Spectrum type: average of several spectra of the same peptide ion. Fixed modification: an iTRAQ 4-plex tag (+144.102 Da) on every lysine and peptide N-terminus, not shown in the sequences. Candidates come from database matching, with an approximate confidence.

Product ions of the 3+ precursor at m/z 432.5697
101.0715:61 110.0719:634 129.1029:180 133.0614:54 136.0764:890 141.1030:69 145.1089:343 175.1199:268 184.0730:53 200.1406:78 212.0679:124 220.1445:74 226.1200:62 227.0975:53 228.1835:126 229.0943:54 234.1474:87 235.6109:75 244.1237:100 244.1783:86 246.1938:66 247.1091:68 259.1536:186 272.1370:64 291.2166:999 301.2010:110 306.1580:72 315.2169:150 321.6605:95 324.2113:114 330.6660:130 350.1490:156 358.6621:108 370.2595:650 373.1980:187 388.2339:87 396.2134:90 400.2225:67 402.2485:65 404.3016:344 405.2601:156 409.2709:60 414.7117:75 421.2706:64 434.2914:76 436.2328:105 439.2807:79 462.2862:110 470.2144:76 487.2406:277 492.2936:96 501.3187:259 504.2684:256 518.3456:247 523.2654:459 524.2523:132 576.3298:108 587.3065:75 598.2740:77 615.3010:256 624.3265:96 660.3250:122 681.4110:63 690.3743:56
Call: NNNQYNLK, probability 99%
Modified residues: only the fixed ones; Theoretical neutral mass: 1294.6873 Da
Peak labels: 101.0715 = immonium Q, 136.0764 = immonium Y, 145.1089 = cleaved tag, 259.1536 = b1, 291.2166 = y1, 373.1980 = b2, 404.3016 = y2, 470.2144 = b3-NH3, 487.2406 = b3, 501.3187 = y3-NH3, 518.3456 = y3, 587.3065 = a4, 598.2740 = b4-NH3, 615.3010 = b4, 681.4110 = y4

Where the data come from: organism=Plasmodium falciparum. Precursors were fragmented using HCD.